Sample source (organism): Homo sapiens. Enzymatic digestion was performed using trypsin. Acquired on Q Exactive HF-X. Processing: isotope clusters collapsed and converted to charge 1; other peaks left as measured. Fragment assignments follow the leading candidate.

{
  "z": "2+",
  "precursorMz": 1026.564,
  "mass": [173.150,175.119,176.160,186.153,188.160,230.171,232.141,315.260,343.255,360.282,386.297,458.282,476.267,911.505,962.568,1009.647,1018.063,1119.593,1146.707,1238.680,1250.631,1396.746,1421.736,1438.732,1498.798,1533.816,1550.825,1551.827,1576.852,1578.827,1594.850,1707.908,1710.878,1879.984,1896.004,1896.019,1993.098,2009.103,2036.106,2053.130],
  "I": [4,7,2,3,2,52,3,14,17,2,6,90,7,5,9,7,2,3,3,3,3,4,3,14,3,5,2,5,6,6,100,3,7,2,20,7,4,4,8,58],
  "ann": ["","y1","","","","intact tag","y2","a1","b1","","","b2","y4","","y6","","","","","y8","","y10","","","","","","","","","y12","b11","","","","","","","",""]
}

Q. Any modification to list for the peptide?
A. Yes. Mods: a TMT 6/10/11-plex tag on the N-terminus and a TMT 6/10/11-plex tag on K9.

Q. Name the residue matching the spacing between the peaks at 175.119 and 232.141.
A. Subtraction gives 57.022, which matches the residue mass of glycine (G) (57.021).

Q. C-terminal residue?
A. Arginine, symbol R.

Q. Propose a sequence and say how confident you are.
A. [TMT6plex]-LDPTGTFEK[TMT6plex]EMIGR
Confidence: 99%

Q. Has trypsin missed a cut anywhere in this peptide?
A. The peptide has 1, after K9.

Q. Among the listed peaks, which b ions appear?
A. b1, b2 and b11.

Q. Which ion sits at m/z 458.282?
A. The signal at m/z 458.282 corresponds to b2, namely the first 2 residues (LD), charge 1+.

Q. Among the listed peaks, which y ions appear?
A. y1, y2, y4, y6, y8, y10 and y12.